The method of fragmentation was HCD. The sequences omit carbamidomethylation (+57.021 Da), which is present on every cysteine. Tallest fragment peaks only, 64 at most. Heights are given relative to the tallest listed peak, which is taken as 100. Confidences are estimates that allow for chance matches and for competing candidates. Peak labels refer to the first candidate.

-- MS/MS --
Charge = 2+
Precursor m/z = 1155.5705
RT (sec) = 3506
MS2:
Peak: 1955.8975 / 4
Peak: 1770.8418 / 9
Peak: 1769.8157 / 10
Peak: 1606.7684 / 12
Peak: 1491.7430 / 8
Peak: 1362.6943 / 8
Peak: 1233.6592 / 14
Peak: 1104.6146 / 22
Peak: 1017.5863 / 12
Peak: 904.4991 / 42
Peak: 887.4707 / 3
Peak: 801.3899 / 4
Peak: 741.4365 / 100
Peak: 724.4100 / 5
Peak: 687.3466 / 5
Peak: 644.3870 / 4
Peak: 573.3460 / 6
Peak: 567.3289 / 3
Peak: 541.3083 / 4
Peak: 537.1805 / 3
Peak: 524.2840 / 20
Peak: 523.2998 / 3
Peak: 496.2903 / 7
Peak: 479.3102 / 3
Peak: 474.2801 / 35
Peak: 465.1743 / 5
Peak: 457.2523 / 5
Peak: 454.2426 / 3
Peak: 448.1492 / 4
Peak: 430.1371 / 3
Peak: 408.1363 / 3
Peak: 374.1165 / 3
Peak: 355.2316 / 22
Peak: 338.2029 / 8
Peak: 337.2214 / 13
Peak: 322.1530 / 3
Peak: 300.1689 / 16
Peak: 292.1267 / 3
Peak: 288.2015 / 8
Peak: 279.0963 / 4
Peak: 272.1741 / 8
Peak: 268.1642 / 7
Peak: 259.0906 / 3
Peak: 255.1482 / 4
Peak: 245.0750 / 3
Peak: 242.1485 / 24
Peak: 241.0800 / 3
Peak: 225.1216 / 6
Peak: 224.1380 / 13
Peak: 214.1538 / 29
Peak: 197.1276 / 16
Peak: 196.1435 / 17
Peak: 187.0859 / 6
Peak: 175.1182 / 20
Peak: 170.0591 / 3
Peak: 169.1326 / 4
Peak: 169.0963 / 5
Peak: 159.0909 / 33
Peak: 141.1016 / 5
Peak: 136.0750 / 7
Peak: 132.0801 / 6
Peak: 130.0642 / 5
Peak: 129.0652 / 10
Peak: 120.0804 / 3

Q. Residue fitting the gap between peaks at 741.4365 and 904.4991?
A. They sit 163.0626 apart, and that matches tyrosine (Y) (residue mass 163.0633).

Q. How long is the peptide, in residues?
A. 18 residues.

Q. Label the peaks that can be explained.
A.
- y1 +R, 175.1182
- y2 +L, 288.2015
- y3 +W, 474.2801
- y4 +V, 573.3460
- y5 +A, 644.3870
- y6 +P, 741.4365
- y7 +Y, 904.4991
- y8 +L, 1017.5863
- y9 +S, 1104.6146
- y10 +E, 1233.6592
- y11 +E, 1362.6943
- y12 +E, 1491.7430
- y13 +D, 1606.7684
- y14 +Y, 1769.8157
- y15 +W, 1955.8975
- b2 +QI, 242.1485
- b3 +L, 355.2316
- b4 +W, 541.3083
- y3-NH3, 457.2523
- y6-NH3, 724.4100
- y7-NH3, 887.4707
- b2-H2O, 224.1380
- b2-NH3, 225.1216
- b3-H2O, 337.2214
- b3-NH3, 338.2029
- b4-H2O, 523.2998
- b4-NH3, 524.2840
- b5-NH3, 687.3466
- b6-H2O, 801.3899
- a2, 214.1538
- PA-CO internal, 141.1016
- PA internal, 169.0963
- EE-H2O internal, 241.0800
- DE internal, 245.0750
- EE internal, 259.0906
- PAV internal, 268.1642
- LW-CO internal, 272.1741
- YD internal, 279.0963
- LW internal, 300.1689
- DEE internal, 374.1165
- YDE internal, 408.1363
- PAVW internal, 454.2426
- WYD internal, 465.1743
- YDEE internal, 537.1805
- PAVWL internal, 567.3289
- immonium Y, 136.0750
- immonium W, 159.0909

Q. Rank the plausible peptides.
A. QILWYDEEESLYPAVWLR
Conf.: near certain, 99%

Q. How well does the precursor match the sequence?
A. m/z calculated: 1155.5757. Resulting error: -4.5 ppm.

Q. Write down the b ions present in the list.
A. b2, b3 and b4.